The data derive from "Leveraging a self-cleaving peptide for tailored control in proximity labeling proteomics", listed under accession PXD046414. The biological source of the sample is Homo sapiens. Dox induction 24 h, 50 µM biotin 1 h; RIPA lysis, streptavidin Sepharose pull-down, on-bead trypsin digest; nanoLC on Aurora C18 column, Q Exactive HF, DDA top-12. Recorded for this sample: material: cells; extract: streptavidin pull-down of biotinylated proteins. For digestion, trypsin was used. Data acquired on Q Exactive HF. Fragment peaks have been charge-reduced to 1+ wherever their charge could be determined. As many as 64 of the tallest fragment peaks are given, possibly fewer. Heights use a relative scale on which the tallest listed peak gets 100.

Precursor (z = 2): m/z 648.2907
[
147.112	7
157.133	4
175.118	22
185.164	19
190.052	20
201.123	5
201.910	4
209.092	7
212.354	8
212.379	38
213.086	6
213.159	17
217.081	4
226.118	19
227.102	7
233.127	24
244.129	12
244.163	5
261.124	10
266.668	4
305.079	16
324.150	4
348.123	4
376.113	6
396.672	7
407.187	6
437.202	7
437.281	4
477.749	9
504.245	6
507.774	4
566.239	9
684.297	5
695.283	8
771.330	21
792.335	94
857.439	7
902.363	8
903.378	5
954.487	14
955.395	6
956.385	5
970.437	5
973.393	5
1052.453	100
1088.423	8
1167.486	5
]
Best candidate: KDPYPEEMMR
P(correct): 0.99
Elemental formula: C55H86N14O18S2
Precursor error: -1.3 ppm
Matched intensity: 56%
Bonds covered: 8 of 9
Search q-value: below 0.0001
Species: Homo sapiens
Peak identities: y1 at 175.118 | y3 at 437.202 | y4 at 566.239 | y5 at 695.283 | y6 at 792.335 | y6²⁺ at 396.672 | y7 at 955.395 | y8 at 1052.453 | y9 at 1167.486 | b2 at 244.129 | b4 at 504.245 | b2-H2O at 226.118 | b2-NH3 at 227.102 | b8-NH3 at 973.393 | int(DP) at 213.086 | int(PY-CO) at 233.127 | int(PY) at 261.124